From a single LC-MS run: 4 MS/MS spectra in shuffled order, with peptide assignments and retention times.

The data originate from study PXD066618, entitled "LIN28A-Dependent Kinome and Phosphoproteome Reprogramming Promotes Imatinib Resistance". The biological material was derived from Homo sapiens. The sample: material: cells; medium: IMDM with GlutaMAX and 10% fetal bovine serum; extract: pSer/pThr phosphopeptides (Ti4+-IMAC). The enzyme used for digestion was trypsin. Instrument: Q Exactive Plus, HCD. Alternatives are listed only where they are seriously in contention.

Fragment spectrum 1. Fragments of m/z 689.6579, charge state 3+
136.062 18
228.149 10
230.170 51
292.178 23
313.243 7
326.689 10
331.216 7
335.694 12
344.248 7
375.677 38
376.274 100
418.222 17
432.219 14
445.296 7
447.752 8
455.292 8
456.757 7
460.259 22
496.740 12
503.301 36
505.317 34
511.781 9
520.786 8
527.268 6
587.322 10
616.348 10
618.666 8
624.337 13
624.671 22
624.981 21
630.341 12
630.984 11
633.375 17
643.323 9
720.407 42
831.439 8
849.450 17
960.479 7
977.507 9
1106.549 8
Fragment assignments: [(376.274, "y(1) +K[+229.1629]"), (505.317, "y(2) +E"), (633.375, "y(3) +Q"), (720.407, "y(4) +S"), (849.450, "y(5) +E"), (977.507, "y(6) +Q"), (1106.549, "y(7) +E"), (616.348, "y(3)-NH3"), (831.439, "y(5)-H2O"), (960.479, "y(6)-NH3"), (455.292, "b(2)-H3PO4"), (228.149, "b(2)-H3PO4^2+"), (292.178, "b(3)-H3PO4^2+"), (375.677, "b(4)-H3PO4^2+"), (432.219, "b(5)-H3PO4^2+"), (496.740, "b(6)-H3PO4^2+"), (230.170, "intact tag")]
ID: [+229.1629]-RS[+79.9663]QS[+79.9663]IEQESQEK[+229.1629] (0.99)
Elution time: 55.9 minutes

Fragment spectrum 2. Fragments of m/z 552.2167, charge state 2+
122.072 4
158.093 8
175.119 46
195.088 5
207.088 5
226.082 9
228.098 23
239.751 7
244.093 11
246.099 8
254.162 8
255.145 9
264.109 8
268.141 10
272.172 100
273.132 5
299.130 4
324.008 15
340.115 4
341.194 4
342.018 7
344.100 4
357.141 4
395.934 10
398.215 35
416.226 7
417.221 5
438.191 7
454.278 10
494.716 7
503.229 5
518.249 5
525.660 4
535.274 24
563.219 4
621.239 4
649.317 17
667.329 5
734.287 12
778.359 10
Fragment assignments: [(175.119, "y(1) +R"), (272.172, "y(2) +P"), (228.098, "b(2) +[+42.0106]-AN"), (357.141, "b(3) +E"), (158.093, "y(1)-NH3"), (254.162, "y(2)-H2O"), (255.145, "y(2)-NH3"), (341.194, "y(3)-H3PO4"), (398.215, "y(4)-H3PO4"), (535.274, "y(5)-H3PO4"), (268.141, "y(5)-H3PO4^2+"), (649.317, "y(6)-H3PO4"), (778.359, "y(7)-H3PO4"), (340.115, "b(3)-NH3"), (734.287, "b(7)-H3PO4"), (503.229, "precursor-H3PO4^2+"), (195.088, "int(HG)"), (226.082, "int(NE-H2O)"), (244.093, "int(NE)")]
ID: [+42.0106]-ANENHGS[+79.9663]PR (0.99)
Elution time: 21.3 minutes

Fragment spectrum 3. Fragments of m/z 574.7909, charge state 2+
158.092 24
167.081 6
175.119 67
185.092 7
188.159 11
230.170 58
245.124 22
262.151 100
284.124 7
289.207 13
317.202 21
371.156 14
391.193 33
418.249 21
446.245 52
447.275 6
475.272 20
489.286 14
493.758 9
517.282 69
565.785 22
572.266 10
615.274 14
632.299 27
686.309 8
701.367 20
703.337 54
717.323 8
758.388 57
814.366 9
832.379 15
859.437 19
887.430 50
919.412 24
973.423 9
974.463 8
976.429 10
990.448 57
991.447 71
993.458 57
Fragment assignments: [(175.119, "y(1) +R"), (262.151, "y(2) +S"), (391.193, "y(3) +E"), (632.299, "y(6) +PSG"), (703.337, "y(7) +A"), (832.379, "y(8) +E"), (317.202, "b(1) +[+229.1629]-S"), (446.245, "b(2) +E"), (517.282, "b(3) +A"), (701.367, "b(5) +PS"), (758.388, "b(6) +G"), (887.430, "b(7) +E"), (974.463, "b(8) +S"), (158.092, "y(1)-NH3"), (245.124, "y(2)-NH3"), (615.274, "y(6)-NH3"), (686.309, "y(7)-NH3"), (814.366, "y(8)-H2O"), (289.207, "a(1)"), (418.249, "a(2)"), (489.286, "a(3)"), (859.437, "a(7)"), (565.785, "precursor-H2O^2+"), (167.081, "int(PS-H2O)"), (185.092, "int(PS)"), (371.156, "int(PSGE)"), (230.170, "intact tag")]
ID: [+229.1629]-SEAPSGESR (0.99)
Elution time: 24.7 minutes

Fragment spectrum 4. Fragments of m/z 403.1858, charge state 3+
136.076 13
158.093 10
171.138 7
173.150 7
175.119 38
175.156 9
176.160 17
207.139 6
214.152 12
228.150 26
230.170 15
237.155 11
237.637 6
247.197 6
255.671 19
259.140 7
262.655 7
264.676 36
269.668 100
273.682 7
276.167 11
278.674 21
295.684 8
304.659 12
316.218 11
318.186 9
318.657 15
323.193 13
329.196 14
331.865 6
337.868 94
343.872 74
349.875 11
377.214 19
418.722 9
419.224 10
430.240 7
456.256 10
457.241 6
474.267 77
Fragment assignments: [(175.119, "y(1) +R"), (276.167, "y(2) +T"), (377.214, "y(3) +T"), (474.267, "y(4) +P"), (237.637, "y(4)^2+"), (158.093, "y(1)-NH3"), (259.140, "y(2)-NH3"), (456.256, "y(4)-H2O"), (457.241, "y(4)-NH3"), (228.150, "b(2)-H3PO4^2+"), (318.657, "b(3)-H3PO4^2+"), (230.170, "intact tag")]
ID: [+229.1629]-S[+79.9663]RT[+79.9663]PTTR (0.99)
Elution time: 25.7 minutes